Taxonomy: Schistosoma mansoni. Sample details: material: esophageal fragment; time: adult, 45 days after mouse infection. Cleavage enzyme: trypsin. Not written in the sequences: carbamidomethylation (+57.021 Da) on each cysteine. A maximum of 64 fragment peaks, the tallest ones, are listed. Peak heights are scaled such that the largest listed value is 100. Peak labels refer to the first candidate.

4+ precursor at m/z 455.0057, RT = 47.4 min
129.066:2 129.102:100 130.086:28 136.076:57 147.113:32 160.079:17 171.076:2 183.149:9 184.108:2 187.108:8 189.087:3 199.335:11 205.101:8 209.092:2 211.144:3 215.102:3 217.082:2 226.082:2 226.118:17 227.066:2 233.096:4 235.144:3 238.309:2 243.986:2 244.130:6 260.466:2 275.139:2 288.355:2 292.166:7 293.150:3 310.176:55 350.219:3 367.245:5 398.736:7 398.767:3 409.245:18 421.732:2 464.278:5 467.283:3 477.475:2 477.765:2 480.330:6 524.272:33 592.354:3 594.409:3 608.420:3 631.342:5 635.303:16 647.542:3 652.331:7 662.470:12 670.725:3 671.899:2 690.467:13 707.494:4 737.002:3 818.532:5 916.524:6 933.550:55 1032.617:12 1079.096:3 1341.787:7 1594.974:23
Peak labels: y1+ 147.113, y2+ 310.176, y3+ 409.245, y4+ 524.272, y5+ 652.331, y11+ 1341.787, b2+ 233.096, b7++ 421.732, y1-H2O+ 129.102, y1-NH3+ 130.086, y2-H2O+ 292.166, y2-NH3+ 293.150, y5-NH3+ 635.303, a2+ 205.101, internal PL-CO 183.149, internal DV-CO 187.108, internal TD-CO 189.087, internal PL 211.144, internal DV 215.102, internal TD 217.082, internal DK 244.130, internal PLR 367.245, internal PLRI 480.330, internal PLRIPL 690.467, imm. Y 136.076
Possible identities:
#1 MTDKPLRIPLQDVYK (prob. 99%)
Modified residues: none
Elemental formula: C82H137N21O23S
Theoretical neutral mass: 1815.9917 Da
Mass error: +1.1 ppm
Share of listed intensity explained: 65%
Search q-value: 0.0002
Observed mass: 1815.994 Da